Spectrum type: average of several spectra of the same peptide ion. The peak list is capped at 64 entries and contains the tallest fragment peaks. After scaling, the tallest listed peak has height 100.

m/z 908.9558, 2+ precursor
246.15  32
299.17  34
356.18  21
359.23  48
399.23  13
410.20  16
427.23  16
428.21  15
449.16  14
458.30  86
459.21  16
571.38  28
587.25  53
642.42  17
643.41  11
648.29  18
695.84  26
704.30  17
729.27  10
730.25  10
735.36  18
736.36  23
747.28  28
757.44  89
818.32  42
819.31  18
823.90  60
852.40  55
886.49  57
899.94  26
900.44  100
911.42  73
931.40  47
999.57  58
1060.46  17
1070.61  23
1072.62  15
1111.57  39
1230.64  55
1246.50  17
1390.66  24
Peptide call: LGQGAC(+57.02)C(+57.02)ALEDAIVLAR (confident, 99%)
Modified residues: carbamidomethylation on C6 and carbamidomethylation on C7 | Residues whose order the peaks leave open: A16-R17
Fragment annotation:
- 246.15: y2
- 359.23: y3
- 458.30: y4
- 571.38: y5
- 642.42: y6
- 757.44: y7
- 886.49: y8
- 999.57: y9
- 1070.61: y10
- 1230.64: y11
- 1390.66: y12
- 695.84: y12^2+
- 823.90: y15^2+
- 852.40: y16^2+
- 299.17: b3
- 356.18: b4
- 427.23: b5
- 587.25: b6
- 747.28: b7
- 818.32: b8
- 931.40: b9
- 1060.46: b10
- 1246.50: b12
- 410.20: b5-NH3
- 729.27: b7-H2O
- 730.25: b7-NH3
- 399.23: a5
- 899.94: precursor-H2O^2+
- 900.44: precursor-NH3^2+
- 643.41: y6 isotope

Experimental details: Species: Zea mays. Fragmented using CID.